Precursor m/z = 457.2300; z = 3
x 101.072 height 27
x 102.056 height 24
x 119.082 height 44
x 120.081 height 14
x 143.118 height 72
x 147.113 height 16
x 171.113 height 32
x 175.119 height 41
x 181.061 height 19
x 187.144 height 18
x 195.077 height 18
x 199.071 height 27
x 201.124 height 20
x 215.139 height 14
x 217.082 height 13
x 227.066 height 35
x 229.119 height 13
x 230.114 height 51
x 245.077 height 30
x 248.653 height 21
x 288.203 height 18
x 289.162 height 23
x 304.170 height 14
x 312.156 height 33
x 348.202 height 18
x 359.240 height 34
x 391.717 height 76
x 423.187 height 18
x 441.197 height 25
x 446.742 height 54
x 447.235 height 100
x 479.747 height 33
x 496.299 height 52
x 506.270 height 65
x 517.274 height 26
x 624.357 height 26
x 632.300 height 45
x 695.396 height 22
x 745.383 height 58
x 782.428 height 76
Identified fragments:
mz,ion
175.12,y1
288.20,y2
359.24,y3
496.30,y4
248.65,y4^2
624.36,y5
695.40,y6
348.20,y6^2
782.43,y7
391.72,y7^2
506.27,y9^2
245.08,b2
304.17,y5-NH3^2
446.74,y8-H2O^2
447.24,y8-NH3^2
227.07,b2-H2O
441.20,b4-H2O
102.06,a1
217.08,a2
187.14,int. IT-CO
201.12,int. DI-CO
215.14,int. IT
229.12,int. DI
230.11,int. TQ
101.07,imm(Q)
Suggested sequence: EDITQSAQHALR via the M+1 peak (prob. 0.85); alternatively EDITQ[+0.9840]SAQHALR (prob. 0.05)
The 1 Da shift has two readings: isotope or deamidation.
Elemental formula: C56H93N19O21 | From protein: Interleukin enhancer-binding factor 3 (ILF3, Q12906) | Position in protein: 312-323 | Neutral mass: 1368.668 Da (M+1 peak) | Order not shown by the fragments: E1-D2, T4-Q5

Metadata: Species: Homo sapiens. Recorded for this sample: material: erythroid cells differentiated from umbilical cord blood; fraction: SCX fraction 2; method: label-free, Q Exactive. Digestion enzyme: trypsin. Fragmentation was done with HCD.